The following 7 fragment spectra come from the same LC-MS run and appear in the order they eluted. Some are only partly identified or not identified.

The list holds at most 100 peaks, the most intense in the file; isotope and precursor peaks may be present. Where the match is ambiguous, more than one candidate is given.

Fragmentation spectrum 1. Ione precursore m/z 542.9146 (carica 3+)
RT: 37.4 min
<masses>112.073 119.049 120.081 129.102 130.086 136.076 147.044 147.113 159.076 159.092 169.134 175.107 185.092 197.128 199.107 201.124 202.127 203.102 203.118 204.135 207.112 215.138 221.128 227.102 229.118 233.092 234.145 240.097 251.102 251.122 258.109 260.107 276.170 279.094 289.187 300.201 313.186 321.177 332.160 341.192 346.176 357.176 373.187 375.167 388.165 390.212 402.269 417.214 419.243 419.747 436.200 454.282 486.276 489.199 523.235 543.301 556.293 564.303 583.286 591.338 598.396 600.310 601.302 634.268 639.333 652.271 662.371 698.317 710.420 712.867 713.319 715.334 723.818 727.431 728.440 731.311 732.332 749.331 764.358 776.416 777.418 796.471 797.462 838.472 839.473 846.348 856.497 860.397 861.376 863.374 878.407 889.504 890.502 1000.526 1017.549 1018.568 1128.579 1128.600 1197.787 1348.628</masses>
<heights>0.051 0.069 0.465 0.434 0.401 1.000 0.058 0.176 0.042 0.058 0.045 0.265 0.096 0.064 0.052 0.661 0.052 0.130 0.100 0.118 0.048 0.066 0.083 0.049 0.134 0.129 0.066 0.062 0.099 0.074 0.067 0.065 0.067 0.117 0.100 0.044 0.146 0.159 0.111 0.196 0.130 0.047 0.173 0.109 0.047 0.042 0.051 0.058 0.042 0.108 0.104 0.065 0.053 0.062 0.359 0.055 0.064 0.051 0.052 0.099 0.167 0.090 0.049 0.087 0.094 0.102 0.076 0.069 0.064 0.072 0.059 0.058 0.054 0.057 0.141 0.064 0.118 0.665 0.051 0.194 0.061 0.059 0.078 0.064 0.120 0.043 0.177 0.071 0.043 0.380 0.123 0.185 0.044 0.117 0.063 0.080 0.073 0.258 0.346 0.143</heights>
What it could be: {"YDLD(-h2o)FKNPESDSSK": "moderate, 75%", "YD(-h2o)LDFKNPESDSSK": "very weak, 10%", "none of these": "very weak, 15%"}
Localization is not certain.
Taxon: Sordaria macrospora
Labelled peaks under the best match: imm Y at 136.076, y(7) at 749.331, imm F at 120.081, y(1)-H2O at 129.102, y(1)-NH3 at 130.086, y(8) at 863.374, y(5) at 523.235, y(1) at 147.113, int D(-h2o)FK at 373.187, y(3) at 321.177, y(12) at 1348.628, b(7) at 878.407, y(13) 2+ at 732.332, b(2) at 279.094, y(7) 2+ at 375.167, y(4) at 436.200, y(6) at 652.271, a(2) at 251.102, y(6)-H2O at 634.268, b(7)-H2O at 860.397, y(2) at 234.145, y(7)-H2O at 731.311, b(4) at 489.199, y(13)-NH3 2+ at 723.818, b(6) at 764.358, y(8)-NH3 at 846.348, b(7)-NH3 at 861.376, int FKN at 390.212

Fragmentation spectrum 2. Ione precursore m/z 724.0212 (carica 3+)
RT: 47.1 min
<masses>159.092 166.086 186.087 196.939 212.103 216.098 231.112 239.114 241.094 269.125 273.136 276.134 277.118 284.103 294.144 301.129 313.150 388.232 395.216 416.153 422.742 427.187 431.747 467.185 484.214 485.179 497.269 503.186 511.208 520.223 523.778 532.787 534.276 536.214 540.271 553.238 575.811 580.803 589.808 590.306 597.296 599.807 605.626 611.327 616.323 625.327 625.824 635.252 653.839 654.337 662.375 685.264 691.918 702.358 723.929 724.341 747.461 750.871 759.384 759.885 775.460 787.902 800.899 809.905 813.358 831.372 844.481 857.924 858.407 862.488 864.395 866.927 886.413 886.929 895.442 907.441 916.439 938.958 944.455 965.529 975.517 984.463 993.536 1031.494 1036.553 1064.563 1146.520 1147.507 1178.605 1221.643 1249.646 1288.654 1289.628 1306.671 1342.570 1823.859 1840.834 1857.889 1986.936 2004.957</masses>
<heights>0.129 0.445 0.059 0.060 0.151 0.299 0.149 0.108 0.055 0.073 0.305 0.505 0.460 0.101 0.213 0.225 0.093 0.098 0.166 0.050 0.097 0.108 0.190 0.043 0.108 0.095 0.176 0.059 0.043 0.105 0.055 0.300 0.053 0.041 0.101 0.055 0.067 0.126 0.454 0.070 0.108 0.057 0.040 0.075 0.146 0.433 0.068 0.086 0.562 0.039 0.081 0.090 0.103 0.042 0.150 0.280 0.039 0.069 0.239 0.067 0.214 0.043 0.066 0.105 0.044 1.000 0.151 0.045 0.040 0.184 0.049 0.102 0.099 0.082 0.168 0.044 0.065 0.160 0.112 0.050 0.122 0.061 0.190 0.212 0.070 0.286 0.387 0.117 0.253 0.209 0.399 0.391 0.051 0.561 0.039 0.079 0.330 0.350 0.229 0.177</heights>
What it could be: {"HTRPGLLSMANAGPNTNGSQF": "very strong, 99%"}
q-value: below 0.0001
Taxon: Sordaria macrospora
Labelled peaks: b(13) 2+ at 653.839, b(13) at 1306.671, y(2)-H2O at 276.134, y(2)-NH3 at 277.118, b(11) 2+ at 589.808, y(1) at 166.086, b(12) 2+ at 625.327, b(12) at 1249.646, b(13)-H2O at 1288.654, b(10) 2+ at 532.787, int NT at 216.098, b(10) at 1064.563, b(11) at 1178.605, b(15) 2+ at 759.384, b(20)-H2O at 1986.936, b(7) at 775.460, y(2) at 294.144, a(12) at 1221.643, b(9) at 993.536, b(8) 2+ at 431.747, b(8) at 862.488, b(20) at 2004.957, b(9) 2+ at 497.269, b(18) 2+ at 895.442, b(3) at 395.216, b(19) 2+ at 938.958, b(8)-H2O at 844.481, int PN at 212.103, b(12)-H2O 2+ at 616.323, b(11)-H2O 2+ at 580.803, b(9)-H2O at 975.517, b(2) at 239.114, int PNTNG at 484.214, b(16) 2+ at 809.905, b(17) 2+ at 866.927, b(7) 2+ at 388.232, b(8)-H2O 2+ at 422.742, int PNT at 313.150, b(18)-NH3 2+ at 886.929, b(6) at 662.375, int GPN at 269.125, b(11) 2+ iso1 at 590.306, b(15)-NH3 2+ at 750.871, b(12) 2+ iso1 at 625.824, b(15) 2+ iso1 at 759.885, b(16)-H2O 2+ at 800.899, int AN at 186.087, b(10)-H2O 2+ at 523.778, b(13)-NH3 at 1289.628, a(9) at 965.529, b(17)-H2O 2+ at 857.924, b(14) 2+ at 702.358, b(13) 2+ iso1 at 654.337, a(7) at 747.461

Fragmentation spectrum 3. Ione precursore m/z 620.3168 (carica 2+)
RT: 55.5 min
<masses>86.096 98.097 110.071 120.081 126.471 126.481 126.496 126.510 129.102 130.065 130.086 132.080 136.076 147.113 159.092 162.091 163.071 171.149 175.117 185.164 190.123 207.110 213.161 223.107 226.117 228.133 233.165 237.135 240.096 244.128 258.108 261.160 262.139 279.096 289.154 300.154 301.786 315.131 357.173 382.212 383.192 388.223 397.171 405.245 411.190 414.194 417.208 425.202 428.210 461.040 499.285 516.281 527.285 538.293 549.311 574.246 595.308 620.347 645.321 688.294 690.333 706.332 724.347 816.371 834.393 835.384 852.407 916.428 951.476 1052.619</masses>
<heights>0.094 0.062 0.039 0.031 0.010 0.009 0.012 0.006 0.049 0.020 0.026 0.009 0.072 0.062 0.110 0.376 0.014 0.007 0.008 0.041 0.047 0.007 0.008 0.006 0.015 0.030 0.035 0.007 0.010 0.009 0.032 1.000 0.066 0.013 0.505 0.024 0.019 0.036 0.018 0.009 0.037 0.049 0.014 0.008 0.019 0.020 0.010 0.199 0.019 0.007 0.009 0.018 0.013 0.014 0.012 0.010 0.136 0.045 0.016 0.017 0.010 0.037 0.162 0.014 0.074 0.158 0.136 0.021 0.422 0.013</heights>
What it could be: {"(+26)-VYVQEGIYDK": "moderate, 80%", "none of these": "very weak, 20%"}
Labelled peaks: a(2) at 261.160, b(2) at 289.154, y(8) at 951.476, y(3) at 425.202, y(6) at 724.347, y(7)-NH3 at 835.384, y(5) at 595.308, y(7) at 852.407, imm L/I at 86.096, y(7)-H2O at 834.393, imm Y at 136.076, y(2) at 262.139, a(1) at 98.097, y(1) at 147.113, y(1)-H2O at 129.102, b(3) at 388.223, y(6)-H2O at 706.332, int QEG at 315.131, int QE at 258.108, int VQ at 228.133, y(1)-NH3 at 130.086, int EGI at 300.154, int VQEG at 414.194, int QEGI at 428.210, b(4) at 516.281, b(5) at 645.321, int YD at 279.096, int QE-H2O at 240.096, y(2)-H2O at 244.128

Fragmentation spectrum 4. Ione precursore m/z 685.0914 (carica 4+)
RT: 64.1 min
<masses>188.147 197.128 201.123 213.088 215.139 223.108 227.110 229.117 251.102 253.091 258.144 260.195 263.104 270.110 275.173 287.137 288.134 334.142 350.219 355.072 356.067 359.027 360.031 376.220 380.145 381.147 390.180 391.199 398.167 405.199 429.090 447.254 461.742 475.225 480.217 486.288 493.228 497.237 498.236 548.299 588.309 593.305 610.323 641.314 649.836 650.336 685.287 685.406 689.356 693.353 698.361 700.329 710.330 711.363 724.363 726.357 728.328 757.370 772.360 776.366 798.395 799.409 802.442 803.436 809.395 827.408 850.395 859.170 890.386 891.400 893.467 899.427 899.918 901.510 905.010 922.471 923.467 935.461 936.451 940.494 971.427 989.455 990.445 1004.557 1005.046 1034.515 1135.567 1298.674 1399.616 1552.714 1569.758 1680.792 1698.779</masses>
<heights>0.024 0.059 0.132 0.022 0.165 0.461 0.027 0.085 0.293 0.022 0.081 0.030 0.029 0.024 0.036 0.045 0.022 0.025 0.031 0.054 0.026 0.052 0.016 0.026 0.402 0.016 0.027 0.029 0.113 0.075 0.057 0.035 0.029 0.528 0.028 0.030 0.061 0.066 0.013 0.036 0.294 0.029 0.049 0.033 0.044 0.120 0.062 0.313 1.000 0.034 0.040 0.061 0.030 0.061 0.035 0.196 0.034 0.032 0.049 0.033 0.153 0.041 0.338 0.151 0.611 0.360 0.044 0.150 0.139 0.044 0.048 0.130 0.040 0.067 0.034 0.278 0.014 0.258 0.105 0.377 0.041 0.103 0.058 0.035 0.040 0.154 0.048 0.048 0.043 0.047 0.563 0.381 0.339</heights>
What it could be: {"VIHDNFTIVEGLM(diox)TTVHSYTATQK": "strong, 90%"}
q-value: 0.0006
Taxon: Sordaria macrospora
Labelled peaks: b(7)-H2O at 809.395, y(14) at 1569.758, int SY-CO at 223.108, y(15)-H2O at 1680.792, b(8) at 940.494, b(7) at 827.408, y(15) at 1698.779, int SY at 251.102, b(8)-H2O at 922.471, y(8) at 935.461, b(6) at 726.357, int TI at 215.139, y(9) at 1034.515, y(7) at 798.395, int TV at 201.123, y(16) 2+ at 899.427, int VE at 229.117, y(2)-NH3 at 258.144, b(7)-H2O 2+ at 405.199, y(6) at 711.363, y(12) 2+ at 700.329, int TI-H2O at 197.128, y(10) at 1135.567, y(14)-NH3 at 1552.714, a(7) at 799.409, a(6) at 698.361, y(2) at 275.173, y(5) at 548.299, y(4) at 447.254, y(6)-H2O at 693.353, y(14)-H2O 2+ at 776.366, b(3) at 350.219, b(8)-H2O 2+ at 461.742, int IHDN at 480.217, y(3) at 376.220, int GLM(diox) at 334.142, int HD at 253.091, b(8)-H2O iso1 at 923.467

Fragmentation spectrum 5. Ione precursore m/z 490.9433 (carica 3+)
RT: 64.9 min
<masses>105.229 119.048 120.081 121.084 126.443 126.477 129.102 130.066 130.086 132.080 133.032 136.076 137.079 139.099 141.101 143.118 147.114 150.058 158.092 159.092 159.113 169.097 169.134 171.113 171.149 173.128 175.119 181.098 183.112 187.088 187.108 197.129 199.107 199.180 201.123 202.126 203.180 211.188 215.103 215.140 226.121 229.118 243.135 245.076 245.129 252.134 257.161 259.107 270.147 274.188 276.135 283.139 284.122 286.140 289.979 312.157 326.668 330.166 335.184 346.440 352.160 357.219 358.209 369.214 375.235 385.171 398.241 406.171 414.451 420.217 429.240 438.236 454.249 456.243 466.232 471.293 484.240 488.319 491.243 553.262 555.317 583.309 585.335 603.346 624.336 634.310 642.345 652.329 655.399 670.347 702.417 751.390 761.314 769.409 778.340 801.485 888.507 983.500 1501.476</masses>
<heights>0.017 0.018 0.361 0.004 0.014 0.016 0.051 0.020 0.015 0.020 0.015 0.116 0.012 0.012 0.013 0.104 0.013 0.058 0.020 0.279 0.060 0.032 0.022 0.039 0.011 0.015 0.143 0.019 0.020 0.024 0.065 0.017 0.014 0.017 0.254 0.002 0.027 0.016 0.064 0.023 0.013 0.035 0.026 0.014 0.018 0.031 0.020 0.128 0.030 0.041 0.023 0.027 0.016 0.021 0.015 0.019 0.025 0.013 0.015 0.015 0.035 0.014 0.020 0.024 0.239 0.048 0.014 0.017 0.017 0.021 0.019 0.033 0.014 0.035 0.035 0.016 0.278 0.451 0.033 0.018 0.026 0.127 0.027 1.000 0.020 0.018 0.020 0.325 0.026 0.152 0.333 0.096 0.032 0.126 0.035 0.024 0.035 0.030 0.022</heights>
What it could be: {"VPTAN(deam)VSVVDLTVR": "very strong, 98%"}
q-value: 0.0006
Taxon: Sordaria macrospora
Labelled peaks: y(5) at 603.346, y(4) at 488.319, y(6) at 702.417, b(7)-H2O at 652.329, b(5) at 484.240, int TV at 201.123, y(3) at 375.235, b(7) at 670.347, y(1) at 175.119, b(6) at 583.309, b(8) at 769.409, int VS at 187.108, int N(deam)V at 215.103, int VS-CO at 159.113, int PTAN(deam) at 385.171, y(2) at 274.188, int PT-CO at 171.113, int DL at 229.118, y(8) at 888.507, b(5)-H2O at 466.232, a(5) at 456.243, int VS-H2O at 169.097, int PTA-H2O at 252.134, b(10) at 983.500, int PTA at 270.147, y(5)-H2O at 585.335, a(6) at 555.317, y(7) at 801.485, b(4) at 369.214, int LT at 215.140, a(2) at 169.134, int AN(deam)V at 286.140, y(1)-NH3 at 158.092, y(2)-NH3 at 257.161, a(7) at 642.345, y(3)-NH3 at 358.209, int TV-H2O at 183.112, int PT-H2O at 181.098, int DLT-H2O at 312.157, b(2) at 197.129, y(4)-NH3 at 471.293, int TV-CO at 173.128, int PT at 199.107, int DLT at 330.166, int TV iso1 at 202.126

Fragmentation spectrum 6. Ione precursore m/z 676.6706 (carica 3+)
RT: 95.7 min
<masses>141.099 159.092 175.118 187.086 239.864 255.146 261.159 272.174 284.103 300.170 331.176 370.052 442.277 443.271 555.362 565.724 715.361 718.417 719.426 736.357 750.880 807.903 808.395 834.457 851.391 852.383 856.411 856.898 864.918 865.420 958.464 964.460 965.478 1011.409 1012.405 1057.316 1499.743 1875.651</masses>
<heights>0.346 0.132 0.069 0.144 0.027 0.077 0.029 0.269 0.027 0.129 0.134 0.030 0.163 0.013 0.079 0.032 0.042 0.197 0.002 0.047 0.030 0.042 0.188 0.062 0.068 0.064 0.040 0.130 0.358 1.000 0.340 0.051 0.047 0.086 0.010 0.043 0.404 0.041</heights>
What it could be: {"LWNDAFNLAQDYIGIPR with a sodium ion in place of a proton (+21.982 Da) (unlocalised)": "strong, 90%"}
Taxon: Sordaria macrospora
Labelled peaks: y(13) at 1499.743, y(15) 2+ at 864.918, y(2) at 272.174, y(6) at 718.417, y(4) at 442.277, imm W at 159.092, b(2) at 300.170, y(5) at 555.362, y(2)-NH3 at 255.146, y(1) at 175.118, y(8)-H2O at 965.478, y(14) 2+ at 807.903, y(15)-NH3 2+ at 856.411, y(6) iso1 at 719.426

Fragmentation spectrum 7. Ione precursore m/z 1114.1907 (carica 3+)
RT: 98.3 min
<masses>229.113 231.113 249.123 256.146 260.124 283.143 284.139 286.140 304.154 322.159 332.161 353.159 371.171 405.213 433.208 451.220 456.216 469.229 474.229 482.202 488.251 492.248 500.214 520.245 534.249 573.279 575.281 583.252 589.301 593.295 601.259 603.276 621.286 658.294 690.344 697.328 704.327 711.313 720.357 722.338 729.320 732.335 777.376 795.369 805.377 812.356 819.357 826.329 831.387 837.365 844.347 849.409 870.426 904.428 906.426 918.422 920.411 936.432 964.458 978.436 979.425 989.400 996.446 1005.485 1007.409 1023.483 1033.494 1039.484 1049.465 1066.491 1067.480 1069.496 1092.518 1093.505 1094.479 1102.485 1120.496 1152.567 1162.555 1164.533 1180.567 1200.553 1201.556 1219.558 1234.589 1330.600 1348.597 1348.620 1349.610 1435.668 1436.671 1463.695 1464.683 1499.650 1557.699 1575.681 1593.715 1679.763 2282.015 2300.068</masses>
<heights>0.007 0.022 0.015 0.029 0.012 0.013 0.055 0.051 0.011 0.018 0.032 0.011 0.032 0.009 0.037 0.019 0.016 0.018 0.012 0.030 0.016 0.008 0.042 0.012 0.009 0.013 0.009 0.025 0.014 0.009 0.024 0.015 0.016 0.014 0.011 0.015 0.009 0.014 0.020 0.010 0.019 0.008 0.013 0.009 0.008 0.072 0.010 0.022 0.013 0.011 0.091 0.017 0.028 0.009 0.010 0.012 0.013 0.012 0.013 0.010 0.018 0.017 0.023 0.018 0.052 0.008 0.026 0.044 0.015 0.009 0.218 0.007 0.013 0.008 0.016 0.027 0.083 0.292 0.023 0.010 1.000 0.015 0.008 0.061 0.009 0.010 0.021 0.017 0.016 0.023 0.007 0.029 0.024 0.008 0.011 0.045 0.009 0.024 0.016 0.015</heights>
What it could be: {"FYTERDPSAIPWSETGADYIVESTGVFTTT": "strong, 90%"}
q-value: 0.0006
Taxon: Sordaria macrospora
Labelled peaks: b(10) at 1180.567, a(10) at 1152.567, b(9) at 1067.480, b(6) at 812.356, int PW at 284.139, a(9) at 1039.484, int PWSE at 500.214, int PWS at 371.171, int PW-CO at 256.146, b(12) at 1463.695, b(14) at 1679.763, int PWSET at 601.259, b(10)-H2O at 1162.555, b(8) at 996.446, int FT-H2O at 231.113, y(4)-H2O at 451.220, y(3) at 322.159, y(4) at 469.229, b(8)-NH3 at 979.425, b(20)-H2O at 2282.015, int FT at 249.123, b(20) at 2300.068, b(5) at 697.328, b(9)-H2O at 1049.465, b(14)-H2O 2+ at 831.387, a(2) at 283.143, y(3)-H2O at 304.154, int PWS-H2O at 353.159, b(8)-H2O at 978.436, int TGVF at 405.213, b(9) 2+ at 534.249, y(10)-H2O at 1023.483

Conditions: The sample was prepared from Sordaria macrospora. Recorded for this sample: strain: R19027 (wild type); genotype: wild type; genome: PRJNA391581; material: mycelium; time: 7 days; medium: BMM liquid medium; method: trypsin digestion, pH 8. Proteins were proteolysed with trypsin.